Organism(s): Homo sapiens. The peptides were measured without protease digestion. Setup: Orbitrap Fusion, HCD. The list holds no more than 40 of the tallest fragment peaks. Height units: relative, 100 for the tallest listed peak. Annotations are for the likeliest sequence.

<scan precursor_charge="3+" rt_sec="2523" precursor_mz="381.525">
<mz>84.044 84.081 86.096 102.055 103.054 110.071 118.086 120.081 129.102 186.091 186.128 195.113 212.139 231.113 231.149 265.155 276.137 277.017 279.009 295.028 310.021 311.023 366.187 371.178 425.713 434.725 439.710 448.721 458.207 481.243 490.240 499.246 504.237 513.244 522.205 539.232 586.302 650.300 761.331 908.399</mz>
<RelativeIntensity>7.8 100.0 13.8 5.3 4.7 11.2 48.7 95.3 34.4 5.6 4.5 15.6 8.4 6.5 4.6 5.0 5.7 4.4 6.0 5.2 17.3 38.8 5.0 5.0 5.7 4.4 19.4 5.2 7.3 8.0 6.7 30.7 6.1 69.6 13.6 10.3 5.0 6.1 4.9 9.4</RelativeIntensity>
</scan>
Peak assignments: {"immonium E-H2O": 84.044, "immonium K-NH3": 84.081, "immonium E": 102.055, "y1": 118.086, "immonium F": 120.081, "b2-CH4SO": 212.139, "y2": 265.155, "b2": 276.137, "b6-H2O 2+": 366.187, "b7 2+": 439.710, "b4-CH4SO": 458.207, "b8-H2O 2+": 504.237, "b8 2+": 513.244, "b4": 522.205, "b5-CH4SO": 586.302, "b5": 650.300}
Top candidate: KM[+15.9949]MDKVEFV, 90%; else KMM[+15.9949]DKVEFV, 10%
The site of the modification is ambiguous.
Formula: C50H83N11O15S2
Theoretical neutral mass: 1141.5512 Da
Intensity explained: 61%
Source protein: Serine--tRNA ligase, cytoplasmic (SARS1, P49591)
Location: 415-423
Order not fixed by the main ion series: K1-M2, M3-D4, V6-E7